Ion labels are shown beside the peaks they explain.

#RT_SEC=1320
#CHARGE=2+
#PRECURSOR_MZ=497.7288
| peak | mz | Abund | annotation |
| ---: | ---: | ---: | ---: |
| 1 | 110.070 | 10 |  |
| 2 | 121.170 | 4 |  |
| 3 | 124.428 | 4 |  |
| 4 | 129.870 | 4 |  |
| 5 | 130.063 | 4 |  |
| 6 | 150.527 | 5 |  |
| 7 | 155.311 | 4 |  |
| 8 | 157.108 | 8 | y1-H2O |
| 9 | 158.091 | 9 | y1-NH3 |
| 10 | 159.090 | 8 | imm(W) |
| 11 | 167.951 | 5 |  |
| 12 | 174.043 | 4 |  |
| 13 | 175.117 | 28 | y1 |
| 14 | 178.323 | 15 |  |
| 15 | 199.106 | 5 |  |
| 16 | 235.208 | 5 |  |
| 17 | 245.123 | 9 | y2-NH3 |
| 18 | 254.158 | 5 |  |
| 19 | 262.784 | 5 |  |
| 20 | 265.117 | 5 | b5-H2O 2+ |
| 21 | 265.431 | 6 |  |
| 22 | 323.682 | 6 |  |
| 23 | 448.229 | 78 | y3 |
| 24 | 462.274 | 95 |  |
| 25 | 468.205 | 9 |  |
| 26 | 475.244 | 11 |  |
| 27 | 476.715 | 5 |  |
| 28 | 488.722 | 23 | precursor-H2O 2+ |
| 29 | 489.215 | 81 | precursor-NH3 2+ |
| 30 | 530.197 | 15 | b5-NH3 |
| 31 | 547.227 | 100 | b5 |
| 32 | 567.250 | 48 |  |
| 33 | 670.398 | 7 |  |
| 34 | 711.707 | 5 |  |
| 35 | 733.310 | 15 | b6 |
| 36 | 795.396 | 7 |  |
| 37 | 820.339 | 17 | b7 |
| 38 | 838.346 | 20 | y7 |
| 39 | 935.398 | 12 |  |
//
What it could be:
- RGSMDWSR	95%
Mods: none; Mass error: -2.0 ppm; Intensity explained: 59%; Bond coverage: 4 of 7; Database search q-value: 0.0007

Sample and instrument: The study covers Yarrowia lipolytica and Rhodotorula toruloides. The sample: strain: IFO0880; material: cells; method: label-free data-dependent acquisition, Orbitrap Fusion Lumos. Protease used: trypsin. The experiment used HCD for fragmentation.